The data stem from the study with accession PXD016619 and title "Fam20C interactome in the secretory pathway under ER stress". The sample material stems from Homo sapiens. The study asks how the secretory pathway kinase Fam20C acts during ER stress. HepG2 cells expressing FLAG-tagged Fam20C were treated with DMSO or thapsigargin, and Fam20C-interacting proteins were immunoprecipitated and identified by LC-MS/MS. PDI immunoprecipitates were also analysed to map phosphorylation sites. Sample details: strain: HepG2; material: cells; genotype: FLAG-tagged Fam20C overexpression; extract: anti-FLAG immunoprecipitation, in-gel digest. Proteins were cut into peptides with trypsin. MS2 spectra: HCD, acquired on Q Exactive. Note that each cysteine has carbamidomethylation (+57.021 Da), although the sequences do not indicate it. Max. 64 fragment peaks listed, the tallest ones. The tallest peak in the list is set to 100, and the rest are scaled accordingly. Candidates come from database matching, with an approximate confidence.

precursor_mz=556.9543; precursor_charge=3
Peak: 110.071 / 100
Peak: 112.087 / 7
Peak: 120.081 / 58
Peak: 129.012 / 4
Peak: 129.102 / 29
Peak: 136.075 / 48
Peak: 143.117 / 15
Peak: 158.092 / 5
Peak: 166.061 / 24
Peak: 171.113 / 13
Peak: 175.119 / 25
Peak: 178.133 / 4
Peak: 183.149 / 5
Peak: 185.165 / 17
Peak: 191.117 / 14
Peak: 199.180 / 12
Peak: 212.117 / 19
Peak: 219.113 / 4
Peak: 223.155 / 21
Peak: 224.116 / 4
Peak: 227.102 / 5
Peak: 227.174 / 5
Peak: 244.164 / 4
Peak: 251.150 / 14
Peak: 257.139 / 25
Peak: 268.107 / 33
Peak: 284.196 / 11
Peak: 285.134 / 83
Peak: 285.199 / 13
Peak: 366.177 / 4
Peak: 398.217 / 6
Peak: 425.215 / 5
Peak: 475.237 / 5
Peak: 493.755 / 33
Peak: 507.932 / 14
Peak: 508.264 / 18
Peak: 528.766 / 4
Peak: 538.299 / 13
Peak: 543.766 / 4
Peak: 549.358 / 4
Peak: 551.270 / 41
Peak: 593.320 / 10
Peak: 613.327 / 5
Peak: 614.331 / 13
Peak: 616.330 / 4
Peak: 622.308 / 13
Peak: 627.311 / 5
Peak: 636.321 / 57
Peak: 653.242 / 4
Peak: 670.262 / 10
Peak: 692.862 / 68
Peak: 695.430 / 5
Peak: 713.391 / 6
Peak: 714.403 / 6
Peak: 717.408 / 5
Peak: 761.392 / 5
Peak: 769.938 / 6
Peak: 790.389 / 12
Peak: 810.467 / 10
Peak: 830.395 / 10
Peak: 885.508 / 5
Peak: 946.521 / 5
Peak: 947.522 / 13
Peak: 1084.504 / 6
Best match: FHIGIN[+0.9840]RYELYSR
Certainty: 99%
PTMs: deamidation on N6
Elemental formula: C77H113N21O21
Bonds covered: 9 of 12
Species: Homo sapiens
Residues the ladder does not order: G4-I5, Y8-E9, Y11-S12
Peak identities:
Peak: 110.071 / 100 imm. H
Peak: 112.087 / 7 imm. R-NH3
Peak: 120.081 / 58 imm. F
Peak: 129.012 / 4 n/a
Peak: 129.102 / 29 n/a
Peak: 136.075 / 48 imm. Y
Peak: 143.117 / 15 internal IG-CO
Peak: 158.092 / 5 y1-NH3
Peak: 166.061 / 24 n/a
Peak: 171.113 / 13 internal IG
Peak: 175.119 / 25 y1
Peak: 178.133 / 4 n/a
Peak: 183.149 / 5 n/a
Peak: 185.165 / 17 n/a
Peak: 191.117 / 14 n/a
Peak: 199.180 / 12 n/a
Peak: 212.117 / 19 n/a
Peak: 219.113 / 4 n/a
Peak: 223.155 / 21 internal HI-CO
Peak: 224.116 / 4 n/a
Peak: 227.102 / 5 n/a
Peak: 227.174 / 5 n/a
Peak: 244.164 / 4 n/a
Peak: 251.150 / 14 internal HI
Peak: 257.139 / 25 a2
Peak: 268.107 / 33 n/a
Peak: 284.196 / 11 internal IGI
Peak: 285.134 / 83 b2
Peak: 285.199 / 13 n/a
Peak: 366.177 / 4 n/a
Peak: 398.217 / 6 b3
Peak: 425.215 / 5 y3
Peak: 475.237 / 5 n/a
Peak: 493.755 / 33 y7++
Peak: 507.932 / 14 y12+++
Peak: 508.264 / 18 y12+++ iso1
Peak: 528.766 / 4 n/a
Peak: 538.299 / 13 y4
Peak: 543.766 / 4 n/a
Peak: 549.358 / 4 n/a
Peak: 551.270 / 41 y8++
Peak: 593.320 / 10 n/a
Peak: 613.327 / 5 n/a
Peak: 614.331 / 13 n/a
Peak: 616.330 / 4 n/a
Peak: 622.308 / 13 n/a
Peak: 627.311 / 5 y10-H2O++
Peak: 636.321 / 57 y10++
Peak: 653.242 / 4 n/a
Peak: 670.262 / 10 n/a
Peak: 692.862 / 68 y11++
Peak: 695.430 / 5 n/a
Peak: 713.391 / 6 n/a
Peak: 714.403 / 6 n/a
Peak: 717.408 / 5 n/a
Peak: 761.392 / 5 y12++
Peak: 769.938 / 6 n/a
Peak: 790.389 / 12 n/a
Peak: 810.467 / 10 n/a
Peak: 830.395 / 10 y6
Peak: 885.508 / 5 n/a
Peak: 946.521 / 5 n/a
Peak: 947.522 / 13 n/a
Peak: 1084.504 / 6 y8-NH3